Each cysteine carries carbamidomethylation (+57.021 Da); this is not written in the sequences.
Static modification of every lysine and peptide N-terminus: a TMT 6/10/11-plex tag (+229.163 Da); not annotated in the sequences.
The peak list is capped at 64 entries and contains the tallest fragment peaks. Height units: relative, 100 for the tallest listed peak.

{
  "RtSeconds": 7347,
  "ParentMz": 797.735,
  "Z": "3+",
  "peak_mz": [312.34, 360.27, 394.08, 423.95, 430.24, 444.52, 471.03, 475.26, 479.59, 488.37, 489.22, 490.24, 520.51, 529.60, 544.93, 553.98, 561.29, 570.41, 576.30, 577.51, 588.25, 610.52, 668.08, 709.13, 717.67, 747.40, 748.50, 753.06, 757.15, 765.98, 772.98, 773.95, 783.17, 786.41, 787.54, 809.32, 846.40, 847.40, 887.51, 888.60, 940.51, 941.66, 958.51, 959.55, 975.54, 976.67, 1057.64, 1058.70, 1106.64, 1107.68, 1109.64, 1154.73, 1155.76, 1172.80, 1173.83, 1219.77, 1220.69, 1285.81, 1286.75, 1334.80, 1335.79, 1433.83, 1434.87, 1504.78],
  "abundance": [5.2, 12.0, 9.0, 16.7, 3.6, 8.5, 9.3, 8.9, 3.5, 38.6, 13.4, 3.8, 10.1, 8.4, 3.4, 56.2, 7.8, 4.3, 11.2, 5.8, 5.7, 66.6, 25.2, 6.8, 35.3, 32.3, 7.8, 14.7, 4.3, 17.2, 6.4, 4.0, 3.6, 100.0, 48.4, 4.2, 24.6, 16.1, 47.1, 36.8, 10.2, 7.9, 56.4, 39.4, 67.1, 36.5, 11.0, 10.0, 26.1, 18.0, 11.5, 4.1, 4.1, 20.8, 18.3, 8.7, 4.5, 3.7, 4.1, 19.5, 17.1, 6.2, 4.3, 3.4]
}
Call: EAMGEVEMLDVATPLTYHR
Confidence: almost certain, 99%
Modified residues: only the fixed ones
Chemical formula: C101[13C]4H168N25[15N]O33S2
Share of listed intensity explained: 85%
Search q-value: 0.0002
Organism: Paratrimastix pyriformis
Precursor neutral mass: 2390.183 Da
Order not fixed by the main ion series: E1-A2, G4-E5, P14-L15, H18-R19
Assigned peaks:
- 312.34: y2
- 394.08: y6++
- 423.95: b6++ or y11-NH3+++
- 430.24: b2
- 444.52: y7++
- 475.26: y3
- 488.37: b7++
- 520.51: y9-H2O++
- 529.60: y9++
- 553.98: b8++
- 561.29: b3
- 576.30: y4
- 610.52: b9++
- 668.08: b10++
- 717.67: b11++
- 747.40: b5
- 748.50: b5 13C
- 753.06: b12++
- 786.41: y6
- 787.54: y6 13C
- 846.40: b6
- 847.40: b6 13C
- 887.51: y7
- 940.51: y8-H2O
- 941.66: y8-H2O 13C
- 958.51: y8
- 959.55: y8 13C
- 975.54: b7
- 976.67: b7 13C
- 1057.64: y9
- 1106.64: b8
- 1107.68: b8 13C
- 1154.73: y10-H2O
- 1172.80: y10
- 1173.83: y10 13C
- 1219.77: b9
- 1220.69: b9 13C
- 1285.81: y11
- 1334.80: b10
- 1335.79: b10 13C
- 1433.83: b11
- 1434.87: b11 13C
- 1504.78: b12

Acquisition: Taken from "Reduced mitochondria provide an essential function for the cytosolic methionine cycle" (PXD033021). Origin (species): Paratrimastix pyriformis. Sample details: material: cells; tmt channels: differential centrifugation subcellular fractions (LOPIT). Cleaved with trypsin. Instrument: Orbitrap Fusion; fragmentation: CID. Expect fragment mass errors of up to 0.5 m/z.